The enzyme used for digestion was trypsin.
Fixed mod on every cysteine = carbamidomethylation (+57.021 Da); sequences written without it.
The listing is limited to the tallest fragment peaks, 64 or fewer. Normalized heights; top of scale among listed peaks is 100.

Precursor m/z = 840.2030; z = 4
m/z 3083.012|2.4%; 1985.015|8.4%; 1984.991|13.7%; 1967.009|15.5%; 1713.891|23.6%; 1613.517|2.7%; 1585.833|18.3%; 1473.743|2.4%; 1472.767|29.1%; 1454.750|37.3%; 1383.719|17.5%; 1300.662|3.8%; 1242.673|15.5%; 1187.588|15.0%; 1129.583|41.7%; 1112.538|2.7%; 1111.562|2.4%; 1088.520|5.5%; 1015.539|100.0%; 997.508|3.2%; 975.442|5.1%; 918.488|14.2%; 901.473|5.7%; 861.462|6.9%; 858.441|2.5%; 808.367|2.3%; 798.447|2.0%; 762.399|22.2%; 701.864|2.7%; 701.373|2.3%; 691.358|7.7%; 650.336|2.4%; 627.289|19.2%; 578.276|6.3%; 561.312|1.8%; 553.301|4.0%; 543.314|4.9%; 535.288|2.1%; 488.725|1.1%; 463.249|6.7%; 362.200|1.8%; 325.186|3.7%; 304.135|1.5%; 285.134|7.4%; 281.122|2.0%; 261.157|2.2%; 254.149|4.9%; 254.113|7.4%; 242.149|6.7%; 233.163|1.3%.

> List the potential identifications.
1. HFINDPNHLVLTALQSTTLLNPGVALDTTNK (confidence 99%)

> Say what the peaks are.
y2: 261.157
y3: 362.200
y4: 463.249
y5: 578.276
y6: 691.358
y7: 762.399
y8: 861.462
y9: 918.488
y10: 1015.539
y11: 1129.583
y12: 1242.673
b2: 285.134
b5: 627.289
b8: 975.442
b9: 1088.520
b10: 1187.588
b11: 1300.662
b12^2+: 701.373
b13: 1472.767
b14: 1585.833
b15: 1713.891
y9-17: 901.473
y11-18: 1111.562
y11-17: 1112.538
b12-18: 1383.719
b13-18: 1454.750
b18-18: 1985.015
int LQ: 242.149
int PGV: 254.149
int LNP: 325.186
int PNHLV: 561.312

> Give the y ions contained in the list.
y2, y3, y4, y5, y6, y7, y8, y9, y10, y11 and y12.